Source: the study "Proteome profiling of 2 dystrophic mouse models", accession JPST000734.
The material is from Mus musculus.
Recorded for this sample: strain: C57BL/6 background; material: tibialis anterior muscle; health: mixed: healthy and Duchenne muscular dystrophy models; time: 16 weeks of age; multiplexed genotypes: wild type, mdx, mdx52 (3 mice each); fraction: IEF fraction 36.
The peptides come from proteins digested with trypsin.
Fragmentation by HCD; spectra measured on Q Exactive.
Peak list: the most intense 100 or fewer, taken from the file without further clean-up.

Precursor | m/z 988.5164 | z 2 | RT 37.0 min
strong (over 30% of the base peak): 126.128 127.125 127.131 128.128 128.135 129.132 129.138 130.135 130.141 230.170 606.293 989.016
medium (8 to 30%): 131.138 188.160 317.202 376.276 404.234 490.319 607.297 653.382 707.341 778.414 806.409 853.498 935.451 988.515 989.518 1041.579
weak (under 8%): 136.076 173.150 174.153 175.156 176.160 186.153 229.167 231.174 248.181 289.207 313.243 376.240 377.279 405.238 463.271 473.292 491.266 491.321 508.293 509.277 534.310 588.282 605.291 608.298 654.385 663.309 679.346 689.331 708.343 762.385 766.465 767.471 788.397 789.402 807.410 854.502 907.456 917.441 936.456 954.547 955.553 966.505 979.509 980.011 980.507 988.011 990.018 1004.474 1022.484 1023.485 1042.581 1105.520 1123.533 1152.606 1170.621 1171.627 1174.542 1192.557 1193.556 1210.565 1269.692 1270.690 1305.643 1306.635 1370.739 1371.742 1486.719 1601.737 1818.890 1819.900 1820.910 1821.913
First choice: (tmt)-SSSN(deam)TVESTSLYNK(tmt)
Match confidence: confident
PTMs: a TMT 6/10/11-plex tag on the N-terminus, deamidation on N4 and a TMT 6/10/11-plex tag on K14
Molecular formula: C78[13C]8H140N18[15N]2O32
Calculated monoisotopic mass: 1975.0152 Da
Bond coverage: 13 of 13
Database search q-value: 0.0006
Source protein: Bifunctional glutamate/proline--tRNA ligase (Eprs1, Q8CGC7)
Position in protein: 816-829
Measured neutral mass: 1975.018 Da
Order not fixed by the main ion series: none
Fragment annotation: 126.128 -> reporter ion, 127.125 -> reporter ion, 127.131 -> reporter ion, 128.128 -> reporter ion, 128.135 -> reporter ion, 129.132 -> reporter ion, 129.138 -> reporter ion, 130.135 -> reporter ion, 130.141 -> reporter ion, 131.138 -> reporter ion, 136.076 -> imm Y, 230.170 -> cleaved tag, 231.174 -> cleaved tag M+1, 289.207 -> a1+, 317.202 -> b1+, 376.240 -> a2+, 376.276 -> y1+, 377.279 -> y1+ M+1, 404.234 -> b2+, 405.238 -> b2+ M+1, 463.271 -> a3+, 473.292 -> y2-NH3+, 490.319 -> y2+, 491.266 -> b3+, 491.321 -> y2+ M+1, 588.282 -> b4-H2O+, 606.293 -> b4+, 607.297 -> b4+ M+1, 608.298 -> b4+ M+2, 653.382 -> y3+, 654.385 -> y3+ M+1, 679.346 -> a5+, 689.331 -> b5-H2O+, 707.341 -> b5+, 708.343 -> b5+ M+1, 766.465 -> y4+, 767.471 -> y4+ M+1, 778.414 -> a6+, 788.397 -> b6-H2O+, 789.402 -> b6-H2O+ M+1, 806.409 -> b6+, 807.410 -> b6+ M+1, 853.498 -> y5+, 854.502 -> y5+ M+1, 907.456 -> a7+, 917.441 -> b7-H2O+, 935.451 -> b7+, 936.456 -> b7+ M+1, 954.547 -> y6+, 955.553 -> y6+ M+1, 979.509 -> prec-H2O++, 980.011 -> prec-NH3++, 980.507 -> prec-NH3++ M+1, 988.515 -> prec++, 989.016 -> prec++ M+1, 989.518 -> prec++ M+2, 990.018 -> prec++ M+3, 1004.474 -> b8-H2O+, 1022.484 -> b8+, 1023.485 -> b8+ M+1, 1041.579 -> y7+, 1042.581 -> y7+ M+1, 1105.520 -> b9-H2O+, 1123.533 -> b9+, 1152.606 -> y8-H2O+, 1170.621 -> y8+, 1171.627 -> y8+ M+1, 1192.557 -> b10-H2O+, 1193.556 -> b10-H2O+ M+1, 1210.565 -> b10+, 1269.692 -> y9+, 1270.690 -> y9+ M+1, 1305.643 -> b11-H2O+, 1306.635 -> b11-H2O+ M+1, 1370.739 -> y10+, 1371.742 -> y10+ M+1, 1486.719 -> b12+